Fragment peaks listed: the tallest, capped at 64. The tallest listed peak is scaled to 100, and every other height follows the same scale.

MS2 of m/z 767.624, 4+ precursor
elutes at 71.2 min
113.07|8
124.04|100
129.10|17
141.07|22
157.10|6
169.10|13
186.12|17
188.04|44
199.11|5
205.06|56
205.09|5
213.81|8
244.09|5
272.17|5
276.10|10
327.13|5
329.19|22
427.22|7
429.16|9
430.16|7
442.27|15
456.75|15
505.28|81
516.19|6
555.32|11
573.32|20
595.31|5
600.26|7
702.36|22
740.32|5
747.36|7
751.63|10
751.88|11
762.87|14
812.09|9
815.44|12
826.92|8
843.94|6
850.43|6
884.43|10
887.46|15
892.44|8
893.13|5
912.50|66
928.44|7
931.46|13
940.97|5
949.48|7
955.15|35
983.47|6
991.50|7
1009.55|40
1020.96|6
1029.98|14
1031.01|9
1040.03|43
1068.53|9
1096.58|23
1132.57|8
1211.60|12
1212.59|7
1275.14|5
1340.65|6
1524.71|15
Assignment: GM[Oxidation]ADQDGLK[Carbamidomethyl]PTIDKPSEDSPPLEMLGPR
Match probability: 70%
What each peak is:
505.28 → y9++
912.50 → y8
205.06 → b2
1040.03 → y19++
1009.55 → y9
955.15 → y26+++
1096.58 → y10
702.36 → y6
329.19 → y3
141.07 → b2-CH4SO
573.32 → y5
1524.71 → y14
456.75 → y8++
442.27 → y4
1029.98 → b19++
762.87 → y14++
931.46 → y25+++
815.44 → y7
1211.60 → y11
751.88 → p-CH4SO++++ iso1
555.32 → int(PTIDK)
751.63 → p-CH4SO++++
276.10 → b3
884.43 → y16++
1031.01 → y19-H2O++
812.09 → y22+++
429.16 → int(PSED)
1132.57 → y20++
826.92 → y15++
430.16 → int(ADQD)
427.22 → int(PTID)
991.50 → y18++
516.19 → int(PSEDS)
1020.96 → b19-H2O++
1340.65 → y12
850.43 → y23+++
244.09 → int(DQ)
1275.14 → y23++
740.32 → b8-CH4SO
940.97 → y17++
272.17 → y2
199.11 → int(PT)
893.13 → y24+++
327.13 → b4-CH4SO

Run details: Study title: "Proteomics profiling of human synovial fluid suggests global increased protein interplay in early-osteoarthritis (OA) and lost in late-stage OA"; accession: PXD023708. The biological source of the sample is Homo sapiens. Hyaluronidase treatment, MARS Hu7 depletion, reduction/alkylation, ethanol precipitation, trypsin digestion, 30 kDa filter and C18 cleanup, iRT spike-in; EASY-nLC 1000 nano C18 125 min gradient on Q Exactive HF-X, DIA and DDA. Sample details: material: synovial fluid; clinical group: knee osteoarthritis. The digestion used trypsin. Note that the data were acquired on Q Exactive HF-X with HCD fragmentation.